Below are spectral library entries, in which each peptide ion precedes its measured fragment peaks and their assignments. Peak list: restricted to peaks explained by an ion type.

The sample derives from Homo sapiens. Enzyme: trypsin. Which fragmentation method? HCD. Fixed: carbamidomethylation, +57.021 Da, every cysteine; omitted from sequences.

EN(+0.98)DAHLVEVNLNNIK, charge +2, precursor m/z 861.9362
110.072 (47.0) <immonium H>
129.103 (30.8) <y1-H2O>
130.087 (26.7) <y1-NH3>
147.113 (52.7) <y1>
209.104 (18.5) <int(AH)>
228.135 (17.1) <int(NL)>
229.093 (13.5) <int(NN)>
251.150 (16.5) <int(HL)>
260.197 (25.5) <y2>
322.187 (12.9) <int(AHL)>
342.177 (11.4) <int(NLN)>
374.241 (18.1) <y3>
471.257 (12.7) <y4-NH3>
488.282 (24.7) <y4>
540.207 (23.1) <a5>
550.190 (42.0) <b5-H2O>
568.200 (47.0) <b5>
646.870 (15.5) <y11²⁺>
647.369 (16.4) <y11²⁺ 13C>
653.289 (18.8) <a6>
663.275 (30.6) <b6-H2O>
681.284 (57.4) <b6>
682.389 (12.9) <y12²⁺>
682.889 (15.0) <y12²⁺ 13C>
715.409 (29.6) <y6>
723.834 (12.7) <b13-NH3²⁺>
731.393 (10.5) <y13-NH3²⁺>
739.901 (22.3) <y13²⁺>
762.344 (22.8) <b7-H2O>
780.350 (34.8) <b7>
797.413 (10.7) <y14²⁺>
814.480 (29.4) <y7>
852.932 (64.7) <prec-H2O²⁺>
891.384 (21.6) <b8-H2O>
909.390 (23.7) <b8>
943.522 (57.7) <y8>
990.448 (16.3) <b9-H2O>
1008.458 (16.3) <b9>
1042.590 (100.0) <y9>
1105.478 (26.0) <b10-NH3>
1122.511 (18.9) <b10>
1155.675 (73.0) <y10>
1292.733 (11.3) <y11>
1463.674 (11.3) <b13>
Assignment confidence: 0.99

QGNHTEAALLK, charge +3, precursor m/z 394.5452
110.071 (26.8) <immonium H>
129.102 (70.8) <y1-H2O>
130.086 (67.5) <y1-NH3>
147.112 (100.0) <y1>
157.133 (12.2) <int(AL-CO)>
185.128 (16.1) <int(AL)>
210.091 (10.2) <b4-H2O²⁺>
242.185 (13.7) <y2-H2O>
256.164 (25.9) <int(AAL)>
260.195 (89.8) <y2>
260.615 (11.5) <b5-H2O²⁺>
325.136 (10.6) <b6-H2O²⁺>
325.632 (10.2) <b6-NH3²⁺>
360.654 (26.4) <b7-H2O²⁺>
373.279 (50.3) <y3>
388.542 (17.3) <prec-H2O³⁺>
396.173 (30.9) <b8-H2O²⁺>
419.175 (11.6) <b4-H2O>
420.160 (40.6) <b4-NH3>
444.316 (66.4) <y4>
515.353 (54.0) <y5>
521.207 (52.2) <b5-NH3>
644.394 (19.3) <y6>
650.250 (72.1) <b6-NH3>
721.286 (57.5) <b7-NH3>
745.442 (16.5) <y7>
791.337 (28.8) <b8-H2O>
792.325 (68.4) <b8-NH3>
904.420 (10.4) <b9-H2O>
905.411 (27.5) <b9-NH3>
Assignment confidence: 0.99